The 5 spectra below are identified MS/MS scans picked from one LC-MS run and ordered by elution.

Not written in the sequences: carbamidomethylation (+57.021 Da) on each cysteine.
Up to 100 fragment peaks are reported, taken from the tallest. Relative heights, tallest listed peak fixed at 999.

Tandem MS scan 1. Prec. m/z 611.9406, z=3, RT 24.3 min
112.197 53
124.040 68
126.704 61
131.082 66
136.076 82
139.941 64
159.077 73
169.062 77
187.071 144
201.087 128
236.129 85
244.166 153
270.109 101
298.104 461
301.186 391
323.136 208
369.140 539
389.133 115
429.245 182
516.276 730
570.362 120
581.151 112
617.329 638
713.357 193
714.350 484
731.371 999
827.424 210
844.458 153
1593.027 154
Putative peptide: EGEAASADDGSLNTSGAGPK, fairly confident
Modifications: none
Peak annotations: y8+ = 731.371 | y6+ = 516.276 | y7+ = 617.329 | b4-H2O+ = 369.140 | y8-NH3+ = 714.350 | b3-H2O+ = 298.104 | y3+ = 301.186 | y9-NH3+ = 827.424 | y8-H2O+ = 713.357 | y5+ = 429.245 | y9+ = 844.458 | y2+ = 244.166 | b2+ = 187.071 | internal EA = 201.087 | internal SADD = 389.133 | b2-H2O+ = 169.062 | a2+ = 159.077

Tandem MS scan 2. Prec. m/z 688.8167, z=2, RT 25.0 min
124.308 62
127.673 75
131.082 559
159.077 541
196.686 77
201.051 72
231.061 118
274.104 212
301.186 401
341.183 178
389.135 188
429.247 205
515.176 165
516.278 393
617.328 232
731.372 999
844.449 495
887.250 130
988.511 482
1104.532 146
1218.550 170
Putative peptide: SADDGSLNTSGAGPK, confident
Modifications: none
Peak annotations: y8+ = 731.372 | a2+ = 131.082 | b2+ = 159.077 | y9+ = 844.449 | y11+ = 988.511 | y3+ = 301.186 | y6+ = 516.278 | y7+ = 617.328 | b3+ = 274.104 | y5+ = 429.247 | b4+ = 389.135 | y13+ = 1218.550 | b6-H2O+ = 515.176 | internal DD = 231.061

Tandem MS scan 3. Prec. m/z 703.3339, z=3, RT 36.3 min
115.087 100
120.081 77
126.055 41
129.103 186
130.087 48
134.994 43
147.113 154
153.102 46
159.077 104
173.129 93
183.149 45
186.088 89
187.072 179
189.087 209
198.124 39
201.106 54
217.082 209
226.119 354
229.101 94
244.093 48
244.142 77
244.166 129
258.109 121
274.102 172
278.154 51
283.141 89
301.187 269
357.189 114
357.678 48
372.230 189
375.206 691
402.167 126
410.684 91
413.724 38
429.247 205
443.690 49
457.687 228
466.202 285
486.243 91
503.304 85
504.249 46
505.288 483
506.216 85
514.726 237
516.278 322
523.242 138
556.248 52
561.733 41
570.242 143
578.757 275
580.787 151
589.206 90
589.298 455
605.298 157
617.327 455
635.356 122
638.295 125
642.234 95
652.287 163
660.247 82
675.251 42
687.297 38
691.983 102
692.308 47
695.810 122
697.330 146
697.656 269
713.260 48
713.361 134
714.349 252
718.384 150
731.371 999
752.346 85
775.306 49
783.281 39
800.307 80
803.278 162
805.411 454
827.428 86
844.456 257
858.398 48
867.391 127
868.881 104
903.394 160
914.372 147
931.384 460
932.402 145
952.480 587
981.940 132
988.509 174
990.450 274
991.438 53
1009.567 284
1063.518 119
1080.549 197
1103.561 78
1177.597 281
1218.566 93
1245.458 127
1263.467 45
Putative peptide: (+42.01)-YSRPPCQPQFSLTEPMK, confident
Modifications: acetylation on the N-terminus
Peak annotations: y3+ = 375.206 | y8+ = 952.480 | y10++ = 589.298 | y7+ = 805.411 | b7++ = 466.202 | y10+ = 1177.597 | b9++ = 578.757 | p-NH3+++ = 697.656 | b8++ = 514.726 | b7-NH3++ = 457.687 | y9+ = 1080.549 | y1-H2O+ = 129.103 | b10++ = 652.287 | y5+ = 605.298 | y1+ = 147.113 | y10-NH3++ = 580.787 | y6+ = 718.384 | b7-NH3+ = 914.372 | p-H2O+++ = 697.330 | b9-NH3++ = 570.242 | b14++ = 867.391 | b11++ = 695.810 | y9-NH3+ = 1063.518 | y4-H2O+ = 486.243 | b12++ = 752.346 | b8-NH3++ = 506.216 | imm(F) = 120.081 | y2+ = 278.154 | y1-NH3+ = 130.087 | b14-H2O++ = 858.398 | y4+ = 504.249 | b11-NH3++ = 687.297

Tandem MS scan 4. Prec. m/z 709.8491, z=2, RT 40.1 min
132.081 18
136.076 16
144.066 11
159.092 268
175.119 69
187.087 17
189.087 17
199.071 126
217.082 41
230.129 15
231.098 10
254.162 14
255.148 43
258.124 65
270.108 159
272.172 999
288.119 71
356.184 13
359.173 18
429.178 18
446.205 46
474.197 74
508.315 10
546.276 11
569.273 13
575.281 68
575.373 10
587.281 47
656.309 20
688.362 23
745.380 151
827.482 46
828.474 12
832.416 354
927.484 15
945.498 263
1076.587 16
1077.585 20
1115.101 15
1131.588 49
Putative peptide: DTAWLSGLTSDPR, confident
Modifications: none
Peak annotations: y2+ = 272.172 | y8+ = 832.416 | imm(W) = 159.092 | y9+ = 945.498 | b3-H2O+ = 270.108 | y7+ = 745.380 | b2-H2O+ = 199.071 | b4+ = 474.197 | b3+ = 288.119 | y1+ = 175.119 | y5+ = 575.281 | internal AW = 258.124 | y10+ = 1131.588 | b5+ = 587.281 | a4+ = 446.205 | y2-NH3+ = 255.148 | b2+ = 217.082 | y6+ = 688.362 | b6-H2O+ = 656.309 | internal TAW = 359.173 | a2+ = 189.087 | internal AW-CO = 230.129 | y9-H2O+ = 927.484 | y2-H2O+ = 254.162 | b5-H2O+ = 569.273

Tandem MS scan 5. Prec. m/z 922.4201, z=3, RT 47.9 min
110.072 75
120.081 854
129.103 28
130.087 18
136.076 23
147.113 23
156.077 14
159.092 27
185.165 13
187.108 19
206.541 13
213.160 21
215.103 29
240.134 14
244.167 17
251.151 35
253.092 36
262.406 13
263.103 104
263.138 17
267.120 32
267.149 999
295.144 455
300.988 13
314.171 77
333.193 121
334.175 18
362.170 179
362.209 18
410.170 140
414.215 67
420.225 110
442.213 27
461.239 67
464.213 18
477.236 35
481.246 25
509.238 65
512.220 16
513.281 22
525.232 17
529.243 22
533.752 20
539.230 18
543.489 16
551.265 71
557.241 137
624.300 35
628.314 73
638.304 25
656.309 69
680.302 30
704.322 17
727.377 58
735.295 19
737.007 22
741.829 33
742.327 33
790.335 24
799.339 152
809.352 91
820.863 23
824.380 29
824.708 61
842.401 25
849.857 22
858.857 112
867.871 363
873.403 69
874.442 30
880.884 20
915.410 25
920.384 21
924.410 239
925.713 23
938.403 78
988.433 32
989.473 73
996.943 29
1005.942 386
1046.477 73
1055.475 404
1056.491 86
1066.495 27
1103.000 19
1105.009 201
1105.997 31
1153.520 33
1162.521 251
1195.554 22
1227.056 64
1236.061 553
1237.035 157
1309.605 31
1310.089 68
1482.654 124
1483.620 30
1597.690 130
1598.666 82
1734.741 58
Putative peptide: FFFDVVYIHN(+0.98)GTEEKEEEMSWK, confident
Modifications: deamidation on N10
Peak annotations: a2+ = 267.149 | imm(F) = 120.081 | y20++ = 1236.061 | b2+ = 295.144 | y17++ = 1055.475 | y16++ = 1005.942 | y14++ = 867.871 | y19++ = 1162.521 | y15++ = 924.410 | y18++ = 1105.009 | internal FDV = 362.170 | y13++ = 799.339 | internal FFD = 410.170 | b4+ = 557.241 | y13+ = 1597.690 | y12+ = 1482.654 | y2+ = 333.193 | y14-H2O++ = 858.857 | y3+ = 420.225 | internal FD = 263.103 | y6+ = 809.352 | y7+ = 938.403 | internal DVV = 314.171 | imm(H) = 110.072 | a5+ = 628.314 | y17-H2O++ = 1046.477 | y4+ = 551.265 | y21+++ = 873.403 | b5+ = 656.309 | b21++ = 1310.089 | a3+ = 414.215 | internal FDVV = 461.239 | internal FFDV = 509.238 | y20-H2O++ = 1227.056 | y20+++ isotope = 824.708 | y14+ = 1734.741 | internal HN(+0.98) = 253.092 | internal IH = 251.151 | internal DVVY = 477.236 | y12++ isotope = 742.327 | y12++ = 741.829 | y19-H2O++ = 1153.520 | y21++ = 1309.605 | y5+ = 680.302 | y16-H2O++ = 996.943 | y20+++ = 824.380 | internal DV = 215.103 | y1-H2O+ = 129.103 | imm(W) = 159.092 | b3+ = 442.213 | y8+ = 1066.495 | b5-H2O+ = 638.304 | y15-H2O++ = 915.410 | y13-H2O++ = 790.335 | y1+ = 147.113 | imm(Y) = 136.076 | a4+ = 529.243 | internal VYIH = 513.281 | y7-H2O+ = 920.384 | y8++ = 533.752 | internal DV-CO = 187.108 | y1-NH3+ = 130.087 | b4-H2O+ = 539.230 | internal VVY = 362.209 | y8-NH3++ = 525.232 | internal VY = 263.138

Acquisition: Species of origin: Homo sapiens. Note that fragmentation was by HCD.